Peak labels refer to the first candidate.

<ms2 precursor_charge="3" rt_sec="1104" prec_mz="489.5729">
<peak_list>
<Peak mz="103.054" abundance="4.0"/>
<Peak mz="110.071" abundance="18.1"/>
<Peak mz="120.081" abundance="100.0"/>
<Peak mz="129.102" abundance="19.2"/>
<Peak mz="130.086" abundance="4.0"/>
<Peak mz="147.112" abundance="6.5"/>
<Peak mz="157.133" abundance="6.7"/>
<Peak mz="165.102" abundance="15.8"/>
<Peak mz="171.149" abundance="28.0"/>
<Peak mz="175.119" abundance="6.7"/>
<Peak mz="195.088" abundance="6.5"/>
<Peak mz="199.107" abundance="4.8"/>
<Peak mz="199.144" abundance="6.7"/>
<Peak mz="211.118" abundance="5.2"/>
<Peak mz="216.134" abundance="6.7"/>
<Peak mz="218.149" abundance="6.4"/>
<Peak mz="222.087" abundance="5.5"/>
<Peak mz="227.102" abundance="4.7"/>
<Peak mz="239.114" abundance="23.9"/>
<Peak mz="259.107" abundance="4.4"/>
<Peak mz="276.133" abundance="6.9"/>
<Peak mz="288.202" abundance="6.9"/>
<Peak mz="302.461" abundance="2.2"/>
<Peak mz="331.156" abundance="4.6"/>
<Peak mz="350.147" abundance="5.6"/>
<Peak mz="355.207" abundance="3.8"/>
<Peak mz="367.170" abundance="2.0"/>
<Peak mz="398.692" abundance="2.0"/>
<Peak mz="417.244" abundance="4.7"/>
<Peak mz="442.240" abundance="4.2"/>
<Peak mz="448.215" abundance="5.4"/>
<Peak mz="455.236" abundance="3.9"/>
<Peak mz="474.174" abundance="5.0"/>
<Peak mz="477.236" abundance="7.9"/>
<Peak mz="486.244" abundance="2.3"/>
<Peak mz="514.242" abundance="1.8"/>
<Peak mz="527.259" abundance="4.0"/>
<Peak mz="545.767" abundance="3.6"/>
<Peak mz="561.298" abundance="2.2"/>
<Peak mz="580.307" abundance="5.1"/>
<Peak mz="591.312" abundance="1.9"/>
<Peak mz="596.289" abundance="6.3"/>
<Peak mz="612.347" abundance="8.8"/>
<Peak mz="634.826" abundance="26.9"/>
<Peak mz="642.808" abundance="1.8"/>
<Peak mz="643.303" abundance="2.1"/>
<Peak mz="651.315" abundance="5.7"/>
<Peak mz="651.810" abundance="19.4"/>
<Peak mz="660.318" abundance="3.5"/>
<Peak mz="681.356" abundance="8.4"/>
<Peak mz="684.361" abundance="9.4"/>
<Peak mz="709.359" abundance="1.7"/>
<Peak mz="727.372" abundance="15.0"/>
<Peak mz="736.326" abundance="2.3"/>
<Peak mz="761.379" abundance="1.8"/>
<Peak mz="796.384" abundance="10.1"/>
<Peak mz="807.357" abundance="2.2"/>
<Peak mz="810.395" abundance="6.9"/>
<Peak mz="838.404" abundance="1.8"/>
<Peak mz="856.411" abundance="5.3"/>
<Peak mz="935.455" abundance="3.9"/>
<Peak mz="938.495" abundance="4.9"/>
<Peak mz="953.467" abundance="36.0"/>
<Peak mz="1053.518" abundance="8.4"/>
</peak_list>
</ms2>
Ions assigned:
147.112,y1
218.149,y2
355.207,y3
442.240,y4
612.347,y6
727.372,y7
856.411,y8
953.467,y9
477.236,y9++
545.767,y10++
596.289,y11++
660.318,y12++
276.133,b2
514.242,b4
129.102,y1-H2O
130.086,y1-NH3
709.359,y7-H2O
838.404,y8-H2O
935.455,y9-H2O
651.315,y12-H2O++
259.107,b2-NH3
486.244,a4
199.107,int(PE-CO)
211.118,int(TH-CO)
227.102,int(PE)
239.114,int(TH)
367.170,int(QTH)
110.071,immonium H
120.081,immonium F
Possible identities: {"FQTHPEN(deam)GLSHAK": "99%"}
PTMs: deamidation on N7; Elemental formula: C64H95N19O21; Monoisotopic mass: 1465.6950 Da; Precursor mass error: +1.3 ppm; Bond coverage: 11 of 12

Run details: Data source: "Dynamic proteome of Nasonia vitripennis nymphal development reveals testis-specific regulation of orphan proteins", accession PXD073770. The origin of the sample is Nasonia vitripennis. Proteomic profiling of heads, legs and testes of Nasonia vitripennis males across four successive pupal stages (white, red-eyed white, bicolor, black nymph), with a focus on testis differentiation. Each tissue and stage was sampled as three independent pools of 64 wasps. Cleavage enzyme: trypsin. MS instrument: Q Exactive HF.